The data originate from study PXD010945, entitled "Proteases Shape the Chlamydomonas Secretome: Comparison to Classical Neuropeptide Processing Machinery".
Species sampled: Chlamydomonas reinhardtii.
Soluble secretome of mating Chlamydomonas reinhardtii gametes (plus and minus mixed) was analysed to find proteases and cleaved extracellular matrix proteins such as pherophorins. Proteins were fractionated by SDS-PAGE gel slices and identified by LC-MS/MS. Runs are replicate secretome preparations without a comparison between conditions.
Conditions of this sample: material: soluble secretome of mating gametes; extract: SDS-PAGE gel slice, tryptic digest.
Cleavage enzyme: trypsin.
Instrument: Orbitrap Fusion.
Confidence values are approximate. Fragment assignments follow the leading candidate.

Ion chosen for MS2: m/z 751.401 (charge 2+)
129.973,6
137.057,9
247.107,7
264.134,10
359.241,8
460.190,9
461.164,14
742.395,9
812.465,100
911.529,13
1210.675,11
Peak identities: 264.134 a2, 359.241 y3, 460.190 b4-H2O, 461.164 b4-NH3, 742.395 precursor-H2O²⁺, 812.465 y8, 911.529 y9, 1210.675 y12
Best match: QYADLVPGLADLAR 0.90
Calculated mass: 1500.7936 Da
Bond coverage: 4 of 13
Protein: Dynein light chain roadblock (CHLRE_12g546400v5, A8IY95)
Precursor neutral mass: 1500.787 Da
Residues whose order the peaks leave open: Q1-Y2, A3-L5, P7-D11, L12-R14